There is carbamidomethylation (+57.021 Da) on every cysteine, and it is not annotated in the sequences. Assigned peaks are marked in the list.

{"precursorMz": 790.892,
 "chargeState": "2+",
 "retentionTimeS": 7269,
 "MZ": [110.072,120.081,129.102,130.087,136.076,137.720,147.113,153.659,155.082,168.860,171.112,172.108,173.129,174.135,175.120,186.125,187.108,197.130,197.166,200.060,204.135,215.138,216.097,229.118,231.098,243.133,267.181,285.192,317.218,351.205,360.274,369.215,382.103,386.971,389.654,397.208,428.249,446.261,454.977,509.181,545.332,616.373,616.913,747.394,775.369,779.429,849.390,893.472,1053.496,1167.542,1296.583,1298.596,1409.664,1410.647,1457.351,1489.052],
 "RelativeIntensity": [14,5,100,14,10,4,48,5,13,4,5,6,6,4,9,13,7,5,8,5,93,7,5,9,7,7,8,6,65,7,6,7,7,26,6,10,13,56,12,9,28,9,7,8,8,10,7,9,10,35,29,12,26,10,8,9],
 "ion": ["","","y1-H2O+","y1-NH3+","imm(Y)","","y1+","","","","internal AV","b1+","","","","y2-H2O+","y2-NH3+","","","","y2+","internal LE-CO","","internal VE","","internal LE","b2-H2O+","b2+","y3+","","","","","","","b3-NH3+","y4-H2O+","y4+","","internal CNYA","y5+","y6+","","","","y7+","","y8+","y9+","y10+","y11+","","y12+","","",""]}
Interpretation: (carb)-KLENCNYAVELGK, 0.65; or (carb)-KIENCNYAVELGK, 0.30

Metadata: Species sampled: Homo sapiens. Sample conditions: strain: HEK293T; material: cells; method: Q Exactive, data-dependent MS/MS. Peptides were generated by digestion with trypsin. Acquired with HCD fragmentation.